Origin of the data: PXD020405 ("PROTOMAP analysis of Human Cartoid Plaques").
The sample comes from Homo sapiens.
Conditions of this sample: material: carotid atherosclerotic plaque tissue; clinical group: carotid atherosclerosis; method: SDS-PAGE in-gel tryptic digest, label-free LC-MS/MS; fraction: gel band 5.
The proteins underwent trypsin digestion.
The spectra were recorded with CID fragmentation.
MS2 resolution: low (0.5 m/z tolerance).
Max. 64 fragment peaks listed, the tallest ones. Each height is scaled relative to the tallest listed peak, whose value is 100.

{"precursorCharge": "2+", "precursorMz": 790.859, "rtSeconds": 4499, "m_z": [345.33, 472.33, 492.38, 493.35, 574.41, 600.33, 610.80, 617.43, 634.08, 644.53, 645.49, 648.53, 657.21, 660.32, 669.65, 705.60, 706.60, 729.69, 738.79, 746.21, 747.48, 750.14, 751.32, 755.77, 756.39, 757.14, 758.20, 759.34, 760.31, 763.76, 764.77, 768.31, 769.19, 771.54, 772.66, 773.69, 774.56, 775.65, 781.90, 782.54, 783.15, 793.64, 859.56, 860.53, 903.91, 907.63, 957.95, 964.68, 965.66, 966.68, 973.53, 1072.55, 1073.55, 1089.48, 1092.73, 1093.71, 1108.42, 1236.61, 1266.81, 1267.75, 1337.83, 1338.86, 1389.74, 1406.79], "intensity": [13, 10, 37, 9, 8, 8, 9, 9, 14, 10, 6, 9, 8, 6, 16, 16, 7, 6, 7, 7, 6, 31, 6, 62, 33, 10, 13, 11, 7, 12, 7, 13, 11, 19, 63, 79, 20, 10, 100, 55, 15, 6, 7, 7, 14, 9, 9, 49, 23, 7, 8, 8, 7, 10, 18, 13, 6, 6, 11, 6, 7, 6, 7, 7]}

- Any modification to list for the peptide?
  Yes, this peptide carries propionamide on C4.

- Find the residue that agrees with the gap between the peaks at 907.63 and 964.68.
  Here the gap is 57.05, a match for glycine (G) with its residue mass of 57.02.

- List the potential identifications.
  QDAC(+71.04)QGDSGGVFAVR
P(correct): 0.90

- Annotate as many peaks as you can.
  * 781.90 = p-H2O++
* 964.68 = y10+
* 492.38 = y4+
* 965.66 = y10+ iso1
* 1092.73 = y11+
* 669.65 = y13++
* 705.60 = y7+
* 634.08 = y12++
* 345.33 = y3+
* 1093.71 = y11+ iso1
* 1266.81 = y12+
* 1089.48 = b11+
* 472.33 = b4-NH3+
* 907.63 = y9+
* 493.35 = y4+ iso1
* 648.53 = y6+
* 617.43 = b5+
* 1072.55 = b11-NH3+
* 600.33 = b5-NH3+
* 973.53 = b10-NH3+
* 574.41 = y5-NH3+
* 1406.79 = b14+
* 1337.83 = y13+
* 706.60 = y7+ iso1
* 1389.74 = b14-NH3+
* 859.56 = b8-NH3+
* 1236.61 = b12+
* 1267.75 = y12+ iso1
* 1338.86 = y13+ iso1

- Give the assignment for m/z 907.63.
  The m/z 907.63 peak is y9+, meaning the last 9 residues (DSGGVFAVR), charge 1+.

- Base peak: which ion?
  m/z 781.90, ion p-H2O++, the whole peptide after loss of water.

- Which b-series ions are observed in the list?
  b5, b11, b12 and b14.